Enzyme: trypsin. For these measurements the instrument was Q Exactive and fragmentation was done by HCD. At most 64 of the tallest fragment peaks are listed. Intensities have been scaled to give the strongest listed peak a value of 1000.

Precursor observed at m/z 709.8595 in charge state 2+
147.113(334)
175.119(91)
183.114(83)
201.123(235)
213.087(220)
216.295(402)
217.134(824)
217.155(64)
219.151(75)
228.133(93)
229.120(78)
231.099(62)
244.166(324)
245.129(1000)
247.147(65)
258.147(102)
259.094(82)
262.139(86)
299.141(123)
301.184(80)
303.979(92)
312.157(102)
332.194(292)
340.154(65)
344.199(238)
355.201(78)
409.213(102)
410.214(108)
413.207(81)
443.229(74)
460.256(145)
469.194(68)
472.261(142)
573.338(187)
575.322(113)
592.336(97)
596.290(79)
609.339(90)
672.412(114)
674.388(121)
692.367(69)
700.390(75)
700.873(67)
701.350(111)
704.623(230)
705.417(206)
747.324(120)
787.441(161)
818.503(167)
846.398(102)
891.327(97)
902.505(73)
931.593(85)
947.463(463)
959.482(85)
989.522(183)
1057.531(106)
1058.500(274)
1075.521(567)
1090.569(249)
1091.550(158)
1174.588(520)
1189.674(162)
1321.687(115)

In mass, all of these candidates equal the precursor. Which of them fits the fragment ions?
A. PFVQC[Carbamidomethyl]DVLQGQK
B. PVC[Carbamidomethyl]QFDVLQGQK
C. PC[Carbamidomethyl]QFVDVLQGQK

PFVQC[Carbamidomethyl]DVLQGQK, choice A. Looking at matched b and y ions, we get 15 for A, 9 for B and 9 for C.

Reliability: confident
Fragment matches:
y1	147.11
a2	217.13
FV-28 internal	219.15
b2	245.13
FV internal	247.15
y2-17	258.15
y3	332.19
b3	344.20
y4-17	443.23
y4	460.26
b4	472.26
y5	573.34
y6	672.41
p-17(2+)	701.35
b6	747.32
y7	787.44
b7	846.40
y8	947.46
b8	959.48
y9-18	1057.53
y9-17	1058.50
y9	1075.52
y10	1174.59
y11	1321.69